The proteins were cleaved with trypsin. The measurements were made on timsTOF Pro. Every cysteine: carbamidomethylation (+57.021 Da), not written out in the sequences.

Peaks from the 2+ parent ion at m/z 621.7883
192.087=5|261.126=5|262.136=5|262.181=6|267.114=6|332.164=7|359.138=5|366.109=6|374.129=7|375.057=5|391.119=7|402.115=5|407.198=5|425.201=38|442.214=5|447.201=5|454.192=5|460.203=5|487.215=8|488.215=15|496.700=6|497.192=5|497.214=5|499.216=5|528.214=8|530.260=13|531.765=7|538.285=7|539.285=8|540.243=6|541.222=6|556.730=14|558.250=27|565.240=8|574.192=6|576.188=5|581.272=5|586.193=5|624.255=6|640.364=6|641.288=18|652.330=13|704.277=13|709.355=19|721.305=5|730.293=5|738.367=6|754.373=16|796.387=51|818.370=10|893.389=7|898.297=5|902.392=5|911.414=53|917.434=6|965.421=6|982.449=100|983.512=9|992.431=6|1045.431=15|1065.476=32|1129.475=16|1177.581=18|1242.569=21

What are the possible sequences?
1. IM(ox)ADSGNIYDK | 99%

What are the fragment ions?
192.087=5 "none"|261.126=5 "b2"|262.136=5 "y2"|262.181=6 "none"|267.114=6 "none"|332.164=7 "b3"|359.138=5 "none"|366.109=6 "none"|374.129=7 "int. DSGN"|375.057=5 "none"|391.119=7 "none"|402.115=5 "none"|407.198=5 "y3-H2O"|425.201=38 "y3"|442.214=5 "none"|447.201=5 "y8-H2O^2+"|454.192=5 "none"|460.203=5 "none"|487.215=8 "none"|488.215=15 "none"|496.700=6 "none"|497.192=5 "none"|497.214=5 "none"|499.216=5 "none"|528.214=8 "none"|530.260=13 "none"|531.765=7 "none"|538.285=7 "y4"|539.285=8 "none"|540.243=6 "none"|541.222=6 "none"|556.730=14 "y10-NH3^2+"|558.250=27 "none"|565.240=8 "y10^2+"|574.192=6 "none"|576.188=5 "none"|581.272=5 "none"|586.193=5 "none"|624.255=6 "none"|640.364=6 "none"|641.288=18 "b7-CH4SO"|652.330=13 "y5"|704.277=13 "none"|709.355=19 "y6"|721.305=5 "none"|730.293=5 "none"|738.367=6 "none"|754.373=16 "b8-CH4SO"|796.387=51 "y7"|818.370=10 "b8"|893.389=7 "y8-H2O"|898.297=5 "none"|902.392=5 "none"|911.414=53 "y8"|917.434=6 "b9-CH4SO"|965.421=6 "y9-NH3"|982.449=100 "y9"|983.512=9 "none"|992.431=6 "none"|1045.431=15 "none"|1065.476=32 "y10-CH4SO"|1129.475=16 "y10"|1177.581=18 "none"|1242.569=21 "precursor"

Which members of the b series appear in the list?
b2, b3 and b8.

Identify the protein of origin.
Thrombospondin-1 (LOC110505508, A0A8C7SQ31, Oncorhynchus mykiss), residues 1133 to 1143 (other genes whose proteins hold it: 16).

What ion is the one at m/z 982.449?
That's y9 at m/z 982.449, in other words the last 9 residues (ADSGNIYDK), charge 1+.

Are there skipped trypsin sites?
Zero missed sites.